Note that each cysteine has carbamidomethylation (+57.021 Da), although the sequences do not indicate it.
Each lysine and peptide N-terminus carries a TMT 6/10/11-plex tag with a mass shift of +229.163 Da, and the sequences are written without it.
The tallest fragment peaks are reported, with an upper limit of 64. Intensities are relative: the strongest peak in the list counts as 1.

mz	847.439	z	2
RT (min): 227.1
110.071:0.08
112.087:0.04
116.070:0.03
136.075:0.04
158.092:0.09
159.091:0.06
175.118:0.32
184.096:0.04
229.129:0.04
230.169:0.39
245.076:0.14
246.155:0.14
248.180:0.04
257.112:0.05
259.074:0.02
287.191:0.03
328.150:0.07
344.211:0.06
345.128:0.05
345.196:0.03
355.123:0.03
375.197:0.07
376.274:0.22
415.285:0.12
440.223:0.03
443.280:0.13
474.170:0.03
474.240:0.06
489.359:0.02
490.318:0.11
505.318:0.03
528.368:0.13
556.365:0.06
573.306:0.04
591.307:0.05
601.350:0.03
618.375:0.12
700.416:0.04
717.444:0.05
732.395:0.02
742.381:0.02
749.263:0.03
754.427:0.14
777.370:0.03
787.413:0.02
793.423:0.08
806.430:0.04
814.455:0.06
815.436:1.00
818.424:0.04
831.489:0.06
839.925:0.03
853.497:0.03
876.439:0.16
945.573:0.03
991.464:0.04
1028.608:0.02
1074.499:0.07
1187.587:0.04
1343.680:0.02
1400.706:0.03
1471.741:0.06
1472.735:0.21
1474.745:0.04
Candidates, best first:
- GGVIM[+15.9949]DVTTAEEAR	0.99
Theoretical neutral mass: 1692.8555 Da | Backbone bonds with an ion: 10 of 13 | Protein: pyridoxal 5'-phosphate synthase (glutamine hydrolyzing) (CHLRE_15g643550v5, A0A2K3CWZ6) | Location: 22-35
Peak annotations:
110.071:0.08 n/a
112.087:0.04 imm. R-NH3
116.070:0.03 n/a
136.075:0.04 n/a
158.092:0.09 y1-NH3
159.091:0.06 n/a
175.118:0.32 y1
184.096:0.04 n/a
229.129:0.04 y2-NH3
230.169:0.39 intact tag
245.076:0.14 n/a
246.155:0.14 y2
248.180:0.04 n/a
257.112:0.05 n/a
259.074:0.02 n/a
287.191:0.03 b1
328.150:0.07 n/a
344.211:0.06 b2
345.128:0.05 n/a
345.196:0.03 n/a
355.123:0.03 n/a
375.197:0.07 y3
376.274:0.22 n/a
415.285:0.12 a3
440.223:0.03 n/a
443.280:0.13 b3
474.170:0.03 n/a
474.240:0.06 n/a
489.359:0.02 n/a
490.318:0.11 n/a
505.318:0.03 n/a
528.368:0.13 a4
556.365:0.06 b4
573.306:0.04 n/a
591.307:0.05 n/a
601.350:0.03 n/a
618.375:0.12 n/a
700.416:0.04 n/a
717.444:0.05 n/a
732.395:0.02 n/a
742.381:0.02 n/a
749.263:0.03 n/a
754.427:0.14 b6-CH4SO
777.370:0.03 y7
787.413:0.02 n/a
793.423:0.08 n/a
806.430:0.04 n/a
814.455:0.06 n/a
815.436:1.00 parent-CH4SO^2+
818.424:0.04 b6
831.489:0.06 n/a
839.925:0.03 n/a
853.497:0.03 b7-CH4SO
876.439:0.16 y8
945.573:0.03 n/a
991.464:0.04 y9
1028.608:0.02 n/a
1074.499:0.07 y10-CH4SO
1187.587:0.04 y11-CH4SO
1343.680:0.02 y13-CH4SO
1400.706:0.03 n/a
1471.741:0.06 n/a
1472.735:0.21 n/a
1474.745:0.04 n/a

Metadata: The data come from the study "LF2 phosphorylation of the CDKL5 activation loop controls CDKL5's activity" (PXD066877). The origin of the sample is Chlamydomonas reinhardtii. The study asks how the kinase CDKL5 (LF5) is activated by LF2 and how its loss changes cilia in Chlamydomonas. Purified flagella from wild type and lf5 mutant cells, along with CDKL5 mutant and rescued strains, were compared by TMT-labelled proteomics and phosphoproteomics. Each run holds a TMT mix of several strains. Sample conditions: method: TMT 6-plex, Q Exactive Plus. Peptides were produced with trypsin as the protease. Which fragmentation method? HCD.